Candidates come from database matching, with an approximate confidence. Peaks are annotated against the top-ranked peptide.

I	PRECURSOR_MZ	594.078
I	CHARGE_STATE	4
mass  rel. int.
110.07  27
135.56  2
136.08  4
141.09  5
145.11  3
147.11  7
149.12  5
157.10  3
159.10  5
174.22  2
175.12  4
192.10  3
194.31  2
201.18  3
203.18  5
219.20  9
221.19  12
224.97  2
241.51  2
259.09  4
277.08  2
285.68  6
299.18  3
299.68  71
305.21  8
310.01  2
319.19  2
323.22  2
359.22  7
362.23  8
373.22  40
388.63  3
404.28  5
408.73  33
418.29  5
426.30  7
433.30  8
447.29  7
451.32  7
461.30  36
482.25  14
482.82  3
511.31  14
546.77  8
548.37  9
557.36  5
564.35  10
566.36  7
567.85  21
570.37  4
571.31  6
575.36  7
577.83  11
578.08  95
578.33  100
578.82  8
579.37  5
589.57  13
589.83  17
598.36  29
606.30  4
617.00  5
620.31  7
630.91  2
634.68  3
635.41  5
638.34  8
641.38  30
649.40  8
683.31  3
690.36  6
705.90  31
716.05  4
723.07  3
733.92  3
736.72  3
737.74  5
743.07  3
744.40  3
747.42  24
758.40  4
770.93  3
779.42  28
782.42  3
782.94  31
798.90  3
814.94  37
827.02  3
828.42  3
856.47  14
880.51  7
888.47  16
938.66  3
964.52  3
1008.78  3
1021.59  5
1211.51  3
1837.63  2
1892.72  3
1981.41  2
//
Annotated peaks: 110.07 = imm(H); 175.12 = y1; 277.08 = internal M(ox)E; 299.68 = b3(2+); 305.21 = whole tag; 362.23 = b1; 373.22 = b4(2+); 408.73 = b5(2+); 433.30 = a2; 461.30 = b2; 482.25 = b6(2+); 511.31 = y6(2+); 546.77 = b7(2+); 567.85 = y7(2+); 570.37 = a3; 578.08 = parent-64(4+); 578.33 = parent-64(4+) 13C; 589.57 = parent-18(4+); 589.83 = parent-17(4+); 598.36 = b3; 620.31 = b8(2+); 638.34 = y13(3+); 641.38 = y8(2+); 705.90 = y9(2+); 747.42 = y10-64(2+); 779.42 = y10(2+); 782.94 = y11-64(2+); 814.94 = y11(2+); 856.47 = y12-64(2+); 888.47 = y12(2+); 1021.59 = y6
Assignment: (itraq8)-GVHFAM(ox)EFLTANQK(itraq8)R 0.99
Modifications: an iTRAQ 8-plex tag on the N-terminus, oxidation on M6 and an iTRAQ 8-plex tag on K14 | Source protein: Synthase of glutamate synthase (GltD, B7FZB0) | Location: 326-340 | Neutral mass: 2372.283 Da | Order not shown by the fragments: T10-K14

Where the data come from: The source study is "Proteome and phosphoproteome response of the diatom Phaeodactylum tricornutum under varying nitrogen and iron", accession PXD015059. Source organism: Phaeodactylum tricornutum. Conditions of this sample: material: cells. Digestion: trypsin. Instrument of acquisition: LTQ Orbitrap Velos.